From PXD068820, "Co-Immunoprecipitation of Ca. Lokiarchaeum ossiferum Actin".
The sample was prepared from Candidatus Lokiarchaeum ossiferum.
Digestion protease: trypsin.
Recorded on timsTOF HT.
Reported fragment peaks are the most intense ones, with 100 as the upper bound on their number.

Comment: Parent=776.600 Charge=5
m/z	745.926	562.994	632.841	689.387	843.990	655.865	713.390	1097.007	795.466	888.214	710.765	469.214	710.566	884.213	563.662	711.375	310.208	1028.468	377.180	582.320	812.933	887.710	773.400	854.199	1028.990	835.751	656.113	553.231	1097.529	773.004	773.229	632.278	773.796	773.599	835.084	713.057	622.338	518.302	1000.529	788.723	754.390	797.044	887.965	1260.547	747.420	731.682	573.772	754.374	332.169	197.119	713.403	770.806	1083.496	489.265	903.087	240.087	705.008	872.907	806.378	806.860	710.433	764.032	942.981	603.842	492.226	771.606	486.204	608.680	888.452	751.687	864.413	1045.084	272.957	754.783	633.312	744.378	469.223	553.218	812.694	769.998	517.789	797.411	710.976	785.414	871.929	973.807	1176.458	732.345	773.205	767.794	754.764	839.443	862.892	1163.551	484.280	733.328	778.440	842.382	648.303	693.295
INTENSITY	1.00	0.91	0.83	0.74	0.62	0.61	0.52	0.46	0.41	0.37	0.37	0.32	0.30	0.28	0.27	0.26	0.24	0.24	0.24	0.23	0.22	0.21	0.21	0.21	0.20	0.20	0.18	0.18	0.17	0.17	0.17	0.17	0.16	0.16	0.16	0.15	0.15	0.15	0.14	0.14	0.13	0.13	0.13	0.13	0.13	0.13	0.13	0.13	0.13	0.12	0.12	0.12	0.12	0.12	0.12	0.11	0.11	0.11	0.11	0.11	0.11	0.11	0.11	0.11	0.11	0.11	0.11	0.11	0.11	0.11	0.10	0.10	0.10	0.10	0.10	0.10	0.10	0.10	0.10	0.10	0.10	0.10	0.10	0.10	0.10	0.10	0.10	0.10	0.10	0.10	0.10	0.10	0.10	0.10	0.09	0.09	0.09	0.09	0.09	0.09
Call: IW[Dioxidation]HYTFYTDLRVDPSEHPVLLTEAPLNPRPNR
Match probability: 0.40
Could also be: something unlisted (confidence 0.60)
Observed mass: 3877.964 Da
Explained peaks:
| m/z | ion |
|---|---|
| 469.22 | b3 |
| 517.79 | y9^2 |
| 562.99 | y15^3 |
| 582.32 | y10^2 |
| 608.68 | y16^3 |
| 622.34 | y5-NH3 |
| 632.28 | b4 |
| 632.84 | y11^2 |
| 689.39 | y12^2 |
| 713.06 | y19^3 |
| 731.68 | b17^3 |
| 733.33 | b5 |
| 745.93 | y13^2 |
| 764.03 | b18^3 |
| 773.00 | precursor-H2O^5 |
| 773.21 | precursor-NH3^5 |
| 773.40 | precursor-NH3^5 M+1 |
| 773.60 | precursor-NH3^5 M+2 |
| 773.80 | precursor-NH3^5 M+3 |
| 795.47 | y14^2 |
| 797.04 | b19^3 |
| 843.99 | y15^2 |
| 862.89 | b13-H2O^2 |
| 871.93 | b13^2 |
| 1000.53 | y26^3 |
| 1028.47 | b16^2 |
| 1097.01 | b17^2 |